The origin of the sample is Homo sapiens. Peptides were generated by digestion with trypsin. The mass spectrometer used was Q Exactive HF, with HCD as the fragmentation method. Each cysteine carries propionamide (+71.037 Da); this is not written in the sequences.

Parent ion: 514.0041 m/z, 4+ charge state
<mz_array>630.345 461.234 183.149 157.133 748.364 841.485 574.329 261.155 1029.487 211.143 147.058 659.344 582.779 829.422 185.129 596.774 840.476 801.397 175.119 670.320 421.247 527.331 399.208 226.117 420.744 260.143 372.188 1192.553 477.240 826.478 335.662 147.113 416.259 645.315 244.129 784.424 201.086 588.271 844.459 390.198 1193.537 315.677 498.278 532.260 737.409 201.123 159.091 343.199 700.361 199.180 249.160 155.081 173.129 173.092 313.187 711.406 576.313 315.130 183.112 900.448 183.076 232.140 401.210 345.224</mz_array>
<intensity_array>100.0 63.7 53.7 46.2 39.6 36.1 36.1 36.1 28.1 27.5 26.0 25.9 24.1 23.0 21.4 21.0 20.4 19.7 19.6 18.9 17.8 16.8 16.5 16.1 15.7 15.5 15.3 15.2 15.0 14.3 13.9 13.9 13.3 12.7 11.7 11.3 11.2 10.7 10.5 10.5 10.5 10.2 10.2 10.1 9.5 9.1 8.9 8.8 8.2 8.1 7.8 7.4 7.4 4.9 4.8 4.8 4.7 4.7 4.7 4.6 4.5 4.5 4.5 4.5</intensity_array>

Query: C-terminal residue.
Lysine (K)

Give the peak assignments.
461.23 [y4], 748.36 [y6], 574.33 [y5], 261.16 [y2], 1029.49 [b9], 211.14 [b2-NH3], 596.77 [b10^2], 372.19 [y3-H2O], 1192.55 [b10], 147.11 [y1], 244.13 [y2-NH3], 588.27 [b10-NH3^2], 390.20 [y3], 343.20 [b3], 700.36 [b6], 315.13 [internal AEN], 900.45 [b8]

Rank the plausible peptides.
1. KVDKNDEAEYICIAENK, 99%

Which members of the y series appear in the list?
y1, y2, y3, y4, y5 and y6.

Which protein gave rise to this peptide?
Neural cell adhesion molecule 1 (NCAM1, P13591), residues 276 to 292.

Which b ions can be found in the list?
b3, b6, b8, b9 and b10.

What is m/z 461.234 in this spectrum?
It is y4 at m/z 461.234: the last 4 residues (AENK), charge 1+.